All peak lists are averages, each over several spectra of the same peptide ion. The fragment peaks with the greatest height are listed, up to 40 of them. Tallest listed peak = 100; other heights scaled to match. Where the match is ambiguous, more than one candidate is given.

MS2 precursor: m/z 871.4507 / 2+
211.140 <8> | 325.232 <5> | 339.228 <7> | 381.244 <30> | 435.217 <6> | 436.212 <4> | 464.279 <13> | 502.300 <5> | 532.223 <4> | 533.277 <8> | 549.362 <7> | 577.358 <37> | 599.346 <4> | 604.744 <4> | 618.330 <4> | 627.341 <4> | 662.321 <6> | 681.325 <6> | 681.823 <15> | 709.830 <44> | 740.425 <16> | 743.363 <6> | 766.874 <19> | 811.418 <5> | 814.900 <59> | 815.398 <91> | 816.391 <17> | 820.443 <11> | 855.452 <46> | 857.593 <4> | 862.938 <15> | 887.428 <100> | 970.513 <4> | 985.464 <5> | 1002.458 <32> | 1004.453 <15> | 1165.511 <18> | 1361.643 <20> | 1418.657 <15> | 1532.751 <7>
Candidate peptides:
1) IPIGPVYDPQEVMQR, near certain
Formula: C78H124N20O23S; Theoretical neutral mass: 1740.8869 Da; Order taken from the database: P5-V6, P9-Q10, V12-R15
Ion assignments: 211.14 b2; 381.24 b4; 435.22 y7-H2O++; 464.28 int. PIGPV; 533.28 y4; 549.36 a6; 577.36 b6; 627.34 int. PIGPVY; 662.32 y5; 681.33 y11++; 709.83 y12++; 740.43 b7; 814.90 y14++; 815.40 y14++ iso1; 855.45 b8; 862.94 p-NH3++; 887.43 y7; 1002.46 y8; 1165.51 y9; 1361.64 y11; 1418.66 y12

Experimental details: The sample comes from Zea mays. Fragmentation was done with CID.